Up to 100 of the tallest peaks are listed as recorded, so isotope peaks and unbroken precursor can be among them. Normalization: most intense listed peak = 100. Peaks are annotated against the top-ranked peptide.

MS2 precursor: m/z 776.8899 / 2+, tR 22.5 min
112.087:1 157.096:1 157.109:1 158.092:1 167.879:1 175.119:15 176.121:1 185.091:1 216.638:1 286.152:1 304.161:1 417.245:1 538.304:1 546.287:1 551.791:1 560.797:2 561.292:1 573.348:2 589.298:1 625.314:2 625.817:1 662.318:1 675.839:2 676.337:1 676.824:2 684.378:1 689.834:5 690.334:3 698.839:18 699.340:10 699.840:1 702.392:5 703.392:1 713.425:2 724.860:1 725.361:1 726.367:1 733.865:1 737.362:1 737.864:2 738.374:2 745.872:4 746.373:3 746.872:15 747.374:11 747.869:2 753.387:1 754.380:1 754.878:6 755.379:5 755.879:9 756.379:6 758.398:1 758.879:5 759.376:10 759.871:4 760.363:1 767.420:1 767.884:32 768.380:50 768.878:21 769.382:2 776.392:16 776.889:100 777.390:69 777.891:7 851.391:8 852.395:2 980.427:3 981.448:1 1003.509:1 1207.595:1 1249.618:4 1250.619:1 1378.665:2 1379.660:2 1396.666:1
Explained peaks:
y1	175.119
y2	304.161
y4	573.348
y5	702.392
y8++	560.797
y10++	675.839
b5	589.298
b7	851.391
b8	980.427
b10	1249.618
b10++	625.314
b11	1378.665
b11++	689.834
y1-H2O	157.109
y1-NH3	158.092
y2-H2O	286.152
y5-H2O	684.378
y8-H2O++	551.791
b2-H2O	185.091
p-H2O++	767.884
p-NH3++	768.380
p++	776.889
imm. R-NH3	112.087
y1 isotope	176.121
b10++ isotope	625.817
y10++ isotope	676.337
b11++ isotope	690.334
y5 isotope	703.392
p-NH3++ isotope	768.878
p-NH3++ 2nd isotope	769.382
p++ isotope	777.390
p++ 2nd isotope	777.891
b7 isotope	852.395
b10 isotope	1250.619
b11 isotope	1379.660
Peptide: TTTERFDELRER, 98%
Chemical formula: C64H105N21O24
Calculated monoisotopic mass: 1551.7641 Da
Share of listed intensity explained: 70%
Bond coverage: 7 of 11
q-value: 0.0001
Protein match: Divalent cation tolerance protein (FRAAL2149, Q0RNT8)
Organism: Frankia alni
Neutral mass: 1551.765 Da
Residues whose order the peaks leave open: T3-E4, F6-D7, L9-R10

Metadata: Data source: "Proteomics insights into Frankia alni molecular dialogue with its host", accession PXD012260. The material is from Frankia alni ACN14a. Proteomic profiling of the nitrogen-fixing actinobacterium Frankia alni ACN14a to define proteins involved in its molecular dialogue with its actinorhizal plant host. The digesting enzyme was trypsin. Which instrument? Q Exactive.